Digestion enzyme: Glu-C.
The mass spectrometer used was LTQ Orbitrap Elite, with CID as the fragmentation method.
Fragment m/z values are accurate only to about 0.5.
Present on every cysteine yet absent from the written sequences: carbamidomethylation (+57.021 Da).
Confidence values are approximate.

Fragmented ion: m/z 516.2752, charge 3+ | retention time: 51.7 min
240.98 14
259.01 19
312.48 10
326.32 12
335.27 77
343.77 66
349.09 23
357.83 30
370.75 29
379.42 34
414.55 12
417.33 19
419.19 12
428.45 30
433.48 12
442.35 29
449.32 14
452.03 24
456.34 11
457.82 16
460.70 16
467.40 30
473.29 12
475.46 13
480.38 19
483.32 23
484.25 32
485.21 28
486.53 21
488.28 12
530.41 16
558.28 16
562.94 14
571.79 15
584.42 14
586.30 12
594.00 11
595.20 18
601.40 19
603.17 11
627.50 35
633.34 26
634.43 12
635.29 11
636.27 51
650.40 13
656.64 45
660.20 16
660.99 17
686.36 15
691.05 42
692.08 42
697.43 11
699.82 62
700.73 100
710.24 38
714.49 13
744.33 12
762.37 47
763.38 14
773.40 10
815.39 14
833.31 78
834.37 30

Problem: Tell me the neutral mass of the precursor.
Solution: Mass (neutral) 1545.804 Da, computed as (m/z − 1.00728) × 3.

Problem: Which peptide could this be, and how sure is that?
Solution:
#1 KAKSWIAEKVEEE [0.99]

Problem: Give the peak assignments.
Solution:
mz,ion
633.34,y(5)
762.37,y(6)
833.31,y(7)
417.33,y(7)++
710.24,y(12)++
601.40,b(5)
714.49,b(6)
357.83,b(6)++
457.82,b(8)++
636.27,b(11)++
700.73,b(12)++
467.40,b(12)+++
634.43,y(5) isotope
763.38,y(6) isotope
834.37,y(7) isotope

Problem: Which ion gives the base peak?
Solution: At m/z 700.73 the ion is b(12)++, which denotes the first 12 residues (KAKSWIAEKVEE), charge 2+.